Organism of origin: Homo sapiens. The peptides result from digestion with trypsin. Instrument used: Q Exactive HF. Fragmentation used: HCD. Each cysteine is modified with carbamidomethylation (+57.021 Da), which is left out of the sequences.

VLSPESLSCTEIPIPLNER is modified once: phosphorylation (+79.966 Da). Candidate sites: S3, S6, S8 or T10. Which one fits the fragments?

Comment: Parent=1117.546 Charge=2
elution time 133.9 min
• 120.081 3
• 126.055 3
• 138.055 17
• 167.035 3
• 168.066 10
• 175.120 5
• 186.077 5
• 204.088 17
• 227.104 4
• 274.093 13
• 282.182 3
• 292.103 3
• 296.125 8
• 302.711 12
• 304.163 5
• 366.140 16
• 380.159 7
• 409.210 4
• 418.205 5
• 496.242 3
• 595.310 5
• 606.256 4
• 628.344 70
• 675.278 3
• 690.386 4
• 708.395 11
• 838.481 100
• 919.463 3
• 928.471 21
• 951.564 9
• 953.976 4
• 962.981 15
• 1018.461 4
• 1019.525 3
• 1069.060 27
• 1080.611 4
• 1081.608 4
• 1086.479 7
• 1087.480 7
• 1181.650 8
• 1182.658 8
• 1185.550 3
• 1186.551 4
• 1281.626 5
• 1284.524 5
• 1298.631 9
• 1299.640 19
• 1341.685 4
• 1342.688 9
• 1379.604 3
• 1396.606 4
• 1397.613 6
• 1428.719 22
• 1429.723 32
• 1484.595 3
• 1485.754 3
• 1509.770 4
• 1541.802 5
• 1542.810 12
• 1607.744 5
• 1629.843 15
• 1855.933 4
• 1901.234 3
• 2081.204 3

It is S3, and not S6, that fits b3 at 380.159 and b5 at 606.256. Localization to S3 is in line with b3 at 380.159, y12 at 1428.719 and y13 at 1541.802; localization to S8 is not. The signal assigned to b3 at 380.159, y10 at 1181.650 and y12 at 1428.719 is compatible with S3 and not with T10. The residue carrying it is S3: VLS(ph)PESLSCTEIPIPLNER.

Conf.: 99%
Peak identities: 838.48 y7; 628.34 y5; 1429.72 y12+i; 1428.72 y12; 708.40 b7-H3PO4; 1298.63 b12-H3PO4; 951.56 y8; 1182.66 y10+i; 1181.65 y10; 380.16 b3; 1397.61 b12+i; 418.21 y3; 304.16 y2; 595.31 b6-H3PO4; 175.12 y1; 1541.80 y13; 1186.55 b11-H3PO4+i; 227.10 int PE; 606.26 b5; 1341.69 y11; 1081.61 y9+i; 1396.61 b12; 1080.61 y9; 282.18 b3-H3PO4; 1185.55 b11-H3PO4; 675.28 b6-H2O; 919.46 y16-NH3(2+)